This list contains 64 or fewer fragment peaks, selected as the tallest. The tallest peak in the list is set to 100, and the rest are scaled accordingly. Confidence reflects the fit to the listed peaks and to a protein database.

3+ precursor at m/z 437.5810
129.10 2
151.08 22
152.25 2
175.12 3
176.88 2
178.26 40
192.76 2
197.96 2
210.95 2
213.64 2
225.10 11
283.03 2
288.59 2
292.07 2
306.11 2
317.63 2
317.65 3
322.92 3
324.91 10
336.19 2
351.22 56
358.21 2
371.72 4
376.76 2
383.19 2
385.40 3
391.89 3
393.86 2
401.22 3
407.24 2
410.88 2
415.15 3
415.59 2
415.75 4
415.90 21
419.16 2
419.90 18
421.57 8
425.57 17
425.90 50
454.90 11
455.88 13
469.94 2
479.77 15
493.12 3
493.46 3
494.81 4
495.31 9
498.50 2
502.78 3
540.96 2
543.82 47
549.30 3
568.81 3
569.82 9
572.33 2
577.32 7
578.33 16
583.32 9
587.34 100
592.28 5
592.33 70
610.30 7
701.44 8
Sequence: HSKQEGLIRSR
Estimated confidence: very strong
Modified residues: none; Formula: C54H95N21O17; Mass error: -0.2 ppm; Bonds covered: 5 of 10; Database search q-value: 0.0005; Measured neutral mass: 1309.721 Da
Peak labels:
| m/z | ion |
|---|---|
| 175.12 | y1 |
| 225.10 | b2 |
| 351.22 | y6++ |
| 391.89 | y10+++ |
| 401.22 | y3-NH3 |
| 479.77 | y8++ |
| 543.82 | y9++ |
| 568.81 | b10++ |
| 578.33 | y10-H2O++ |
| 587.34 | y10++ |
| 592.28 | b5-H2O |
| 610.30 | b5 |
| 701.44 | y6 |

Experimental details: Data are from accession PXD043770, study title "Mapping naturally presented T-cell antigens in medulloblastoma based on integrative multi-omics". The sample was prepared from Homo sapiens. Sample conditions: material: brain tumor tissue; clinical group: medulloblastoma; extract: HLA class I immunoprecipitation (W6/32). Was there a digestion step? No, the peptides were measured without protease treatment. The fragmentation method was CID, and the measurements were made on Orbitrap Fusion Lumos.